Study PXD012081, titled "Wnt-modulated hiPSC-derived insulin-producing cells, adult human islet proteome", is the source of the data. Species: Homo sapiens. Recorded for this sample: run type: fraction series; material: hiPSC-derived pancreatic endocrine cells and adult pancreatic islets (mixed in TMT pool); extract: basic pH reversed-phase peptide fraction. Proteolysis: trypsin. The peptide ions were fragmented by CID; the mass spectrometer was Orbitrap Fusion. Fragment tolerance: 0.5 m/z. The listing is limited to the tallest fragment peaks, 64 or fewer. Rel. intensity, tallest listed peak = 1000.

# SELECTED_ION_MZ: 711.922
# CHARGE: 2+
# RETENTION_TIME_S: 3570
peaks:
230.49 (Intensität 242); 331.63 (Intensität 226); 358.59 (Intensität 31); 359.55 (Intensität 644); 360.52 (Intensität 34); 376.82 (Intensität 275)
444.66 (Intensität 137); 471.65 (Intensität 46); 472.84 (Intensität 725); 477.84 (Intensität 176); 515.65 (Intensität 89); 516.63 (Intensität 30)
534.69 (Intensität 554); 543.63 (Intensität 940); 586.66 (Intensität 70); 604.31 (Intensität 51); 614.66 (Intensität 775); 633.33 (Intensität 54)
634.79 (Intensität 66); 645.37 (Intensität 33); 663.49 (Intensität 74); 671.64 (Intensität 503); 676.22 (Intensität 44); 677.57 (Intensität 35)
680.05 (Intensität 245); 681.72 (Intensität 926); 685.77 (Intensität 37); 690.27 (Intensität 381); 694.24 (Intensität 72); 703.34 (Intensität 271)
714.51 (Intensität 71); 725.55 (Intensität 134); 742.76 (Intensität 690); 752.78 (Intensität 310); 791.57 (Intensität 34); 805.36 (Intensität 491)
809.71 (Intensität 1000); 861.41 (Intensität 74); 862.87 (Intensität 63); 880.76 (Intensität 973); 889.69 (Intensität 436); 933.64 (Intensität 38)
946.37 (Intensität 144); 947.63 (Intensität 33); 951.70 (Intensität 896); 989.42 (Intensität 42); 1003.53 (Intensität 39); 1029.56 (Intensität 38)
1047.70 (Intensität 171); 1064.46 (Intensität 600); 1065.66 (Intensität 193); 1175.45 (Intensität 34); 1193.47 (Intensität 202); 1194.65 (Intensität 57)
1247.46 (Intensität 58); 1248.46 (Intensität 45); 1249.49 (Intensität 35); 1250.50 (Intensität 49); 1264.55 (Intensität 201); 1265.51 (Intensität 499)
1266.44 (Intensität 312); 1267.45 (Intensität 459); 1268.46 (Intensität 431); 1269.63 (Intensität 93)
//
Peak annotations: 534.69 is y3 +GTK(tmt); 681.72 is y4 +F; 752.78 is y5 +A; 809.71 is y6 +G; 880.76 is y7 +A; 951.70 is y8 +A; 359.55 is b1 +(tmt)-E; 543.63 is b3 +LA; 614.66 is b4 +A; 671.64 is b5 +G; 742.76 is b6 +A; 889.69 is b7 +F; 1047.70 is b9 +GT; 358.59 is y1-H2O; 862.87 is y7-H2O; 331.63 is a1; 444.66 is a2; 515.65 is a3; 586.66 is a4; 703.34 is precursor-H2O++; 360.52 is b1 isotope
Plausible peptides:
1. (tmt)-ELAAGAFGTK(tmt)	secure, 99%
PTMs: a TMT 6/10/11-plex tag on the N-terminus and a TMT 6/10/11-plex tag on K10
Molecular formula: C59[13C]8H109N13[15N]2O18
Monoisotopic mass: 1421.8284 Da
Bond coverage: 8 of 9
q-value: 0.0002
Species: Homo sapiens
Order taken from the database: G8-T9